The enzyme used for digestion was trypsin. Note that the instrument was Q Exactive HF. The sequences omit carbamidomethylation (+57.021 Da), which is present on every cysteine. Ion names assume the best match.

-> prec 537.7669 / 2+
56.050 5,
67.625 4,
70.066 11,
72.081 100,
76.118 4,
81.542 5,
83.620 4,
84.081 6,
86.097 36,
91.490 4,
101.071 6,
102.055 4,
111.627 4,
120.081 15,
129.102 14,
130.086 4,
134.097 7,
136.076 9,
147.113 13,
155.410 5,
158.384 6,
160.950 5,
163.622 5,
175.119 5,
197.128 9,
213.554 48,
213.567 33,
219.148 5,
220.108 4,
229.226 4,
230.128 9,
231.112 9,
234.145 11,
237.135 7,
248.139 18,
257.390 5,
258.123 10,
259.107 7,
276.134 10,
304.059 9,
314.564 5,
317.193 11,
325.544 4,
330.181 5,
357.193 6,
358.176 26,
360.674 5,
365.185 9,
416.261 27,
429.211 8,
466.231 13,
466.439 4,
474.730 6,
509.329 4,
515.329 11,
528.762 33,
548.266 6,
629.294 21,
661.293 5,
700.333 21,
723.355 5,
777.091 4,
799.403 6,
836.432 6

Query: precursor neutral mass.
Neutral mass = 2 × (m/z − 1.00728) = 1073.519 Da.

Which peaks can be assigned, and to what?
immonium V (72.081) | immonium K-17 (84.081) | a(1) (101.071) | immonium F (120.081) | y(1)-18 (129.102) | y(1)-17 (130.086) | immonium Y (136.076) | y(1) (147.113) | y(2) (234.145) | a(2) (248.139) | b(2)-18 (258.123) | b(2)-17 (259.107) | b(2) (276.134) | b(3)-18 (357.193) | b(3)-17 (358.176) | y(3) (365.185) | b(4)-17 (429.211) | y(4) (466.231) | precursor-18(2+) (528.762) | y(5) (629.294) | y(6) (700.333) | y(7) (799.403)

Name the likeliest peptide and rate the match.
QFVAYTMSK (prob. 0.99)

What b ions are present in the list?
b2.

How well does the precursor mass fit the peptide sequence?
The calculated m/z equals 537.7681; accordingly, the error equals -2.2 ppm.

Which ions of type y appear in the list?
y1, y2, y3, y4, y5, y6 and y7.

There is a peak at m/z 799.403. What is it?
m/z 799.403 = y(7); the last 7 residues (VAYTMSK), charge 1+.